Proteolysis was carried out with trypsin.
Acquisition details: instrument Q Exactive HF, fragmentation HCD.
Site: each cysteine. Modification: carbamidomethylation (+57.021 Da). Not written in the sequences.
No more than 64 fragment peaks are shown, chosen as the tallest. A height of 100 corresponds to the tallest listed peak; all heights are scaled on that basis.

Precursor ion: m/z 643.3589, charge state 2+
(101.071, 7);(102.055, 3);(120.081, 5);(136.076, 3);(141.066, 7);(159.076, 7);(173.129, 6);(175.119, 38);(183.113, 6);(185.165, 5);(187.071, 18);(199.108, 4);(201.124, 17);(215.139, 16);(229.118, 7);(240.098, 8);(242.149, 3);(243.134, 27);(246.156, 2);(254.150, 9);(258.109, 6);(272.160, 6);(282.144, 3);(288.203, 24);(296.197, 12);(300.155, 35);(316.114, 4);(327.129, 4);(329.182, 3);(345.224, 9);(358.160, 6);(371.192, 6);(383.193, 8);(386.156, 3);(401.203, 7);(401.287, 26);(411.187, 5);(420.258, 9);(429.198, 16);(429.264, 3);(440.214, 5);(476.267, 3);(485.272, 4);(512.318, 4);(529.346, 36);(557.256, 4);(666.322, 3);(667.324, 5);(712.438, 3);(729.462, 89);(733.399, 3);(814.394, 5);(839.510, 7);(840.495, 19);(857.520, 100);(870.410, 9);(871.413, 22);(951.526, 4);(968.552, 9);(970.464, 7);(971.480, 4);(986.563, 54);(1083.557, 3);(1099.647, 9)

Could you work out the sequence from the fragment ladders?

In neutral form, the 2+ precursor at m/z 643.3589 has a mass of 1284.703 Da.

y series (read from the C-terminus; start 19.018, water plus a proton):
y1 175.119: +156.101 = R
y2 288.203: +113.084 = L/I
y3 401.287: +113.084 = L/I
y4 529.346: +128.059 = Q
y6 729.462: +200.116 = a gap that may be L/I + S, or T + V (this step gives no order)
y7 857.520: +128.058 = Q
y8 986.563: +129.043 = E
y9 1099.647: +113.084 = L/I
Subtract the last y ion from the whole peptide (MH+): 186.06 = a gap that may be W, or A + D, or E + G (this step gives no order)

With a proton (1.007) as the starting point, the b ladder from the N-terminus reads:
b 187.071: +186.064 = a gap that may be W, or A + D, or E + G (this step gives no order)
b 300.155: +113.084 = L/I
b 429.198: +129.043 = E
b 557.256: +128.058 = Q

Partial sequence: {186.064}LEQ{200.116}QLLR. Any L could be I.

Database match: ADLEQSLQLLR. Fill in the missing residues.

AD weighs 186.064, for the gap of 186.064.
SL weighs 200.116, for the gap of 200.116.
The peptide's calculated mass is 1284.704 Da.

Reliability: 99%
Peak labels:
175.12  y1
288.20  y2
401.29  y3
529.35  y4
729.46  y6
857.52  y7
429.26  y7++
986.56  y8
1099.65  y9
187.07  b2
300.16  b3
429.20  b4
557.26  b5
512.32  y4-NH3
712.44  y6-NH3
839.51  y7-H2O
840.50  y7-NH3
420.26  y7-H2O++
968.55  y8-H2O
485.27  y8-NH3++
282.14  b3-H2O
411.19  b4-H2O
159.08  a2
272.16  a3
401.20  a4
173.13  internal SL-CO
183.11  internal SL-H2O
201.12  internal SL
215.14  internal LE-CO
229.12  internal DL
240.10  internal EQ-H2O
242.15  internal LQ
243.13  internal LE
258.11  internal EQ
329.18  internal QSL
358.16  internal DLE
371.19  internal LEQ
101.07  immonium Q
102.06  immonium E